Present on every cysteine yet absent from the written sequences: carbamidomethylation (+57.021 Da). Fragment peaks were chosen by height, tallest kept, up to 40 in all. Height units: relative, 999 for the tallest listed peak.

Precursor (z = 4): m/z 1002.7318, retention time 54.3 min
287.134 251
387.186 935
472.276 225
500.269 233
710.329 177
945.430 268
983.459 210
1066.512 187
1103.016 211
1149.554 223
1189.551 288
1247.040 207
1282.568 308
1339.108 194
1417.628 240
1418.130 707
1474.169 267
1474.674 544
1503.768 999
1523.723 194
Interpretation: IGTGAYGDQVVLGTLADGDHFGETTLTHDDGIWEFTAK [about even]
Measured neutral mass: 4006.898 Da
Ions assigned: 287.134 = internal GTGA | 710.329 = y12^2 | 945.430 = y26^3 | 1066.512 = y9 | 1103.016 = y19^2 | 1417.628 = y26^2 | 1418.130 = y26^2 M+1 | 1474.169 = y27^2 | 1474.674 = y27^2 M+1 | 1523.723 = y28^2

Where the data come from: The sample originates from Amycolatopsis mediterranei S699. Conditions of this sample: material: cells. Enzyme: trypsin. The mass spectrometer was Q Exactive.